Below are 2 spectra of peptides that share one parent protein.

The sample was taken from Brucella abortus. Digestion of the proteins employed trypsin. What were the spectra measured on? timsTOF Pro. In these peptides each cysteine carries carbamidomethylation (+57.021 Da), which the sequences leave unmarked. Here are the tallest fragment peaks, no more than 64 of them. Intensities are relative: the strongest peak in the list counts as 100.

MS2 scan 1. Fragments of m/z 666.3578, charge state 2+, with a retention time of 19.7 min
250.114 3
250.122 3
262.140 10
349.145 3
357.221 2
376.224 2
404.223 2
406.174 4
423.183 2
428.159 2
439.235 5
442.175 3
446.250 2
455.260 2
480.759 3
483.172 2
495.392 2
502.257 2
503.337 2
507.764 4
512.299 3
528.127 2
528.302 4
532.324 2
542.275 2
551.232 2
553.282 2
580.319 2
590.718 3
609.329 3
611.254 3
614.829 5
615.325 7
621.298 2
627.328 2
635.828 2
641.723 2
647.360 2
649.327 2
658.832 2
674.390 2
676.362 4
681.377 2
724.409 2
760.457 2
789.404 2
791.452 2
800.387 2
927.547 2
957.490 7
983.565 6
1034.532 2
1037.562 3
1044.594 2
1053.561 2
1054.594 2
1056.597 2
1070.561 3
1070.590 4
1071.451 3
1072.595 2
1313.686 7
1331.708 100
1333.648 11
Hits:
1. NYAGIRNPAIDK (prob. 99%)
Peak annotations:
262.14  y2
983.57  y9
1054.59  y10
609.33  y11++
349.15  b3
406.17  b4
789.40  b7
957.49  b9
1070.56  b10
455.26  y8-NH3++
1037.56  y10-NH3
1053.56  b10-NH3
250.12  a2
1331.71  precursor

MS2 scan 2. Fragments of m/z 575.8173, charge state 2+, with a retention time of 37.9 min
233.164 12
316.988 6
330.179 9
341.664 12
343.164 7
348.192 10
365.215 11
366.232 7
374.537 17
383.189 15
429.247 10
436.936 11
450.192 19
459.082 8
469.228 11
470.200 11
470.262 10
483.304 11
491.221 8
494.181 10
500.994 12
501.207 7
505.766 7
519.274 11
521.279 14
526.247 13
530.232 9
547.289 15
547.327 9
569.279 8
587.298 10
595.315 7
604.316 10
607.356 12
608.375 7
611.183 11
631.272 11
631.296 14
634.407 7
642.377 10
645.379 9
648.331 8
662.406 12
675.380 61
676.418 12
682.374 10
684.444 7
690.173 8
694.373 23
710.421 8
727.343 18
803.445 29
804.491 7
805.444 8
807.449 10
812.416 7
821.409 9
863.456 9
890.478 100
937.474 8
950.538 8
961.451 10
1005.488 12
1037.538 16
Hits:
1. LFSQAGWTLK (prob. 99%)
Peak annotations:
547.33  y4
675.38  y6
803.45  y7
890.48  y8
1037.54  y9
519.27  y9++
348.19  b3
547.29  b5
604.32  b6
330.18  b3-H2O
233.16  a2

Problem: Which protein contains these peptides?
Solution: ABC transporter, periplasmic substrate-binding protein, hypothetical (BruAb1_0010, Q57G01).

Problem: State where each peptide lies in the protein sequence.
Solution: LFSQAGWTLK (429-438), NYAGIRNPAIDK (531-542).

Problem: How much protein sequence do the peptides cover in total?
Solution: They account for 22 of the protein's 622 residues (4%).